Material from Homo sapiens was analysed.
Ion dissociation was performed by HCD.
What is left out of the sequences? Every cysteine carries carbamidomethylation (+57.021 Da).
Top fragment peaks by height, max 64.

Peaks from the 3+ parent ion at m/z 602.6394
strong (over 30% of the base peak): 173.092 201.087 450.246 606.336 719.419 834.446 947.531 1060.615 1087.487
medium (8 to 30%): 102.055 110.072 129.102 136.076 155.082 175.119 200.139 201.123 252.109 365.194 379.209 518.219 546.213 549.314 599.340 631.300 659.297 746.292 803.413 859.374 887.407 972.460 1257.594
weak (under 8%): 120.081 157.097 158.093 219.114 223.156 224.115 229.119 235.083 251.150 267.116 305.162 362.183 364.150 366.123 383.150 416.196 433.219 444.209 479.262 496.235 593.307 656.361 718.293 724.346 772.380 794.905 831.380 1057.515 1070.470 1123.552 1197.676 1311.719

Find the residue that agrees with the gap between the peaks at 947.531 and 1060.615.
The gap equals 113.084 and corresponds to leucine or isoleucine (L/I), which has a residue mass of 113.084.

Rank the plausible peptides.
{"AEYMNHLIDIGVAGFR": "99%"}

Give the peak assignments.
[(175.119, "y1"), (379.209, "y3"), (450.246, "y4"), (549.314, "y5"), (606.336, "y6"), (719.419, "y7"), (834.446, "y8"), (947.531, "y9"), (1060.615, "y10"), (1197.676, "y11"), (599.340, "y11^2"), (1311.719, "y12"), (656.361, "y12^2"), (803.413, "y14^2"), (201.087, "b2"), (364.150, "b3"), (746.292, "b6"), (859.374, "b7"), (972.460, "b8"), (1087.487, "b9"), (1257.594, "b11"), (158.093, "y1-NH3"), (305.162, "y2-NH3"), (362.183, "y3-NH3"), (433.219, "y4-NH3"), (794.905, "y14-NH3^2"), (1070.470, "b9-NH3"), (173.092, "a2"), (718.293, "a6"), (831.380, "a7"), (129.102, "internal GV-CO"), (157.097, "internal GV"), (201.123, "internal ID-CO"), (223.156, "internal HL-CO"), (224.115, "internal NH-CO"), (229.119, "internal ID"), (251.150, "internal HL"), (252.109, "internal NH"), (365.194, "internal NHL"), (383.150, "internal MNH"), (479.262, "internal HLID"), (496.235, "internal MNHL"), (546.213, "internal YMNH"), (102.055, "immonium E"), (110.072, "immonium H"), (120.081, "immonium F"), (136.076, "immonium Y")]

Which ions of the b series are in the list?
b2, b3, b6, b7, b8, b9 and b11.

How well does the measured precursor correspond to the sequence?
+1.8 ppm, based on a calculated m/z of 602.6383.

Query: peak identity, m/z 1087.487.
You are looking at b9 at m/z 1087.487, which corresponds to the first 9 residues (AEYMNHLID), charge 1+.